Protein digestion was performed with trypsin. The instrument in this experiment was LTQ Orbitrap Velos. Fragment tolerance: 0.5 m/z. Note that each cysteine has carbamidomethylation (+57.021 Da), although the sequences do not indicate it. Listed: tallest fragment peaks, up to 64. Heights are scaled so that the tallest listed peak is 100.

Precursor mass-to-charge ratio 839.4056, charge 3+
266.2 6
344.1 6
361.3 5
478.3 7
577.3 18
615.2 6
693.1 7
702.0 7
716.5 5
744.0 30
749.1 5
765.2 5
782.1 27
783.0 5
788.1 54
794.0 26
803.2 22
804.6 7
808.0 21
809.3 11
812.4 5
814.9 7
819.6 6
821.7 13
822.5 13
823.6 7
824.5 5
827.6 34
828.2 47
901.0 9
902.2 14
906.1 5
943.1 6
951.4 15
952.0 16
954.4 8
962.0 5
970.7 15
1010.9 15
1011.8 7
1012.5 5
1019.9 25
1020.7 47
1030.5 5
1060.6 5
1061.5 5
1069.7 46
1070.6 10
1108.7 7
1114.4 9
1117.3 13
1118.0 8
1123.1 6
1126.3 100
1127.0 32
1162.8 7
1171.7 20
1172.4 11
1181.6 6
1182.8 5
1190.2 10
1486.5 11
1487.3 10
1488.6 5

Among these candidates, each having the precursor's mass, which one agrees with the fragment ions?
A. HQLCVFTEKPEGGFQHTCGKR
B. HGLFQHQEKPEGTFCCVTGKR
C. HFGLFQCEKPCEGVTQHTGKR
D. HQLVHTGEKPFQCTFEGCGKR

D, namely HQLVHTGEKPFQCTFEGCGKR. Matches (b and y ions) = 5 for A, 2 for B, 5 for C and 23 for D.

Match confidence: 0.99
Labelled peaks: 266.2 -> b2 | 478.3 -> b4 | 577.3 -> y5 | 615.2 -> b5 | 702.0 -> b12 2+ | 744.0 -> y12 2+ | 782.1 -> b13 2+ | 794.0 -> y20 3+ | 808.0 -> y13 2+ | 901.0 -> y15 2+ | 902.2 -> b8 | 906.1 -> b15 2+ | 951.4 -> y16 2+ | 954.4 -> y8 | 970.7 -> b16 2+ | 1010.9 -> y17-H2O 2+ | 1012.5 -> b9-H2O | 1019.9 -> y17 2+ | 1030.5 -> b9 | 1060.6 -> y18-H2O 2+ | 1069.7 -> y18 2+ | 1114.4 -> y9 | 1117.3 -> y19-H2O 2+ or y19-NH3 2+ | 1126.3 -> y19 2+ | 1171.7 -> b20 2+ | 1190.2 -> y20 2+ | 1486.5 -> y12 | 1487.3 -> y12 M+1